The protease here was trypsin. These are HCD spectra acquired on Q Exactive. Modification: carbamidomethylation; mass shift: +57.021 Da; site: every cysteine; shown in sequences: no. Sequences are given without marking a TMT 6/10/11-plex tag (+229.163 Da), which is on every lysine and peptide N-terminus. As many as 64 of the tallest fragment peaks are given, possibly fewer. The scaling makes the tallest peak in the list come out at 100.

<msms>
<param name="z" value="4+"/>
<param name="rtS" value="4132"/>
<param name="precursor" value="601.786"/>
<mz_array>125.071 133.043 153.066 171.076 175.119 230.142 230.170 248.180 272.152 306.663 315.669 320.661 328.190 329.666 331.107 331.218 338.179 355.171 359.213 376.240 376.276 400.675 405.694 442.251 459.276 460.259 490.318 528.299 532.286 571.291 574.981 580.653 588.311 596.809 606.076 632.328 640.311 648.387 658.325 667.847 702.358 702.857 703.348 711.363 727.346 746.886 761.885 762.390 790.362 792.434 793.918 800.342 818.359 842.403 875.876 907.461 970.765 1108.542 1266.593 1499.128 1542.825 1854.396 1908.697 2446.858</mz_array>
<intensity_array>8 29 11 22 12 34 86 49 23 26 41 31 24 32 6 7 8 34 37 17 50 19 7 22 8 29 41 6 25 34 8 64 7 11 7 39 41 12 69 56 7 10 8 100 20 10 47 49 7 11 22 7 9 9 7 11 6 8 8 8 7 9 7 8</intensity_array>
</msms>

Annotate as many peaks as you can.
{"376.276": "y1", "490.318": "y2", "648.387": "y4", "792.434": "y6", "907.461": "y7", "532.286": "y8²⁺", "596.809": "y9²⁺", "632.328": "y10²⁺", "667.847": "y11²⁺", "711.363": "y12²⁺", "761.885": "y13²⁺", "359.213": "b1", "702.358": "y12-H2O²⁺", "442.251": "b2-CH4SO", "571.291": "b3-CH4SO", "658.325": "b4-CH4SO", "818.359": "b5-CH4SO", "331.218": "a1", "133.043": "imm C(cam)", "230.170": "cleaved tag", "702.857": "y12-H2O²⁺ 13C", "762.390": "y13²⁺ 13C"}

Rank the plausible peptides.
EM(ox)ESCTSAAERDGSGTNK
Chance of being right: 0.90
Close rivals: none in contention

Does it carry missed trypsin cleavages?
1 (after R11).